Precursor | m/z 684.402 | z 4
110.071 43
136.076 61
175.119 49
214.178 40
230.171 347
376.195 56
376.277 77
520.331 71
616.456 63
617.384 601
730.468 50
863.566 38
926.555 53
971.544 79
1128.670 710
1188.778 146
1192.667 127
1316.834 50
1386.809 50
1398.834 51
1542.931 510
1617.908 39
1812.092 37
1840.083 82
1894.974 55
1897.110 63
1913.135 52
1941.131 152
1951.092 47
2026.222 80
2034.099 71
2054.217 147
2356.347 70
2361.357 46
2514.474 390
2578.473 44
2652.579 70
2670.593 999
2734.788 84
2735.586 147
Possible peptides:
1) [TMT6plex]-M[Oxidation]K[TMT6plex]LTEDPEK[TMT6plex]QTLPGSK[TMT6plex] (prob. 90%)
PTMs: a TMT 6/10/11-plex tag on the N-terminus, oxidation on M1, a TMT 6/10/11-plex tag on K2, a TMT 6/10/11-plex tag on K9 and a TMT 6/10/11-plex tag on K16
Formula: C109[13C]16H212N24[15N]4O36S
Monoisotopic mass: 2733.5758 Da
Bonds covered: 6 of 15
Protein: Nicotinate phosphoribosyltransferase (NAPRT, Q6XQN6)
Taxon: Homo sapiens
Peak annotations: y1 376.277, y3 520.331, y4 617.384, y5 730.468, y8 1316.834, y10 1542.931, b6 1192.667, b6-CH4SO 1128.670, b10-CH4SO 1840.083, b11-CH4SO 1941.131, b12-CH4SO 2054.217, int. PEK[TMT6plex]QTL 926.555, cleaved tag 230.171

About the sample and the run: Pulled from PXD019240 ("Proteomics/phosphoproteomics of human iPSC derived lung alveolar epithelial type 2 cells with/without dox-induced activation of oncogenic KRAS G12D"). This sample is of Homo sapiens origin. Recorded for this sample: strain: iPSC line with NKX2-1 GFP and SFTPC tdTomato reporters; material: iPSC-derived alveolar epithelial type 2 cells; genotype: doxycycline-inducible KRAS G12D in AAVS1; extract: whole proteome; tmt mix: doxycycline vs vehicle. Digestion enzyme: trypsin. Spectrometer: Q Exactive HF-X. Fragment peaks have been charge-reduced to 1+ wherever their charge could be determined.